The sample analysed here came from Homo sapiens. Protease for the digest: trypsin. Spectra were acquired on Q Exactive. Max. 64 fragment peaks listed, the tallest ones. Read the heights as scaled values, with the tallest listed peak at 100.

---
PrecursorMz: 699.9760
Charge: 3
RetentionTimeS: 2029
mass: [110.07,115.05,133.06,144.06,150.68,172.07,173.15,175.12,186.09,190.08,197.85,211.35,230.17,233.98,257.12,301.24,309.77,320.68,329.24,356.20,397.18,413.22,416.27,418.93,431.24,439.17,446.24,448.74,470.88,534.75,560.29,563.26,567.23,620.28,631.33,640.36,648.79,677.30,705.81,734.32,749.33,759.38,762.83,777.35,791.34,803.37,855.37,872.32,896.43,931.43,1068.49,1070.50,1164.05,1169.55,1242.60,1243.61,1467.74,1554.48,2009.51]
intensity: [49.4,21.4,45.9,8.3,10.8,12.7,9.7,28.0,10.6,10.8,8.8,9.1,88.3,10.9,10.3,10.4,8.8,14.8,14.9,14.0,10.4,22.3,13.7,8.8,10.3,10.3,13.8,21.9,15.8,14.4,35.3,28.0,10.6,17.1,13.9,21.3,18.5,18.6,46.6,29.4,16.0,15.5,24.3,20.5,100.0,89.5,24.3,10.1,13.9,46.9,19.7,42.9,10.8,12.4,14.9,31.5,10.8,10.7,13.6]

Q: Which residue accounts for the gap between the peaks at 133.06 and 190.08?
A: The interval measures 57.02 and matches glycine (G), residue mass 57.02.

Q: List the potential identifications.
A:
1) (tmt)-TDNAGDQHGGGGGGGGGAGAAGGGG, 99%

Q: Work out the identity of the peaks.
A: 110.07 [Imm-H], 115.05 [y2-H2O], 133.06 [y2], 172.07 [y3-H2O], 186.09 [internal NA], 190.08 [y3], 230.17 [tag ion], 257.12 [internal GAGA], 446.24 [b2], 534.75 [b8^2], 560.29 [b3], 563.26 [b9^2], 620.28 [b11^2], 631.33 [b4], 648.79 [b12^2], 677.30 [b13^2], 705.81 [b14^2], 734.32 [b15^2], 762.83 [b16^2], 791.34 [b17^2], 803.37 [b6], 855.37 [b19^2], 931.43 [b7], 1068.49 [b8]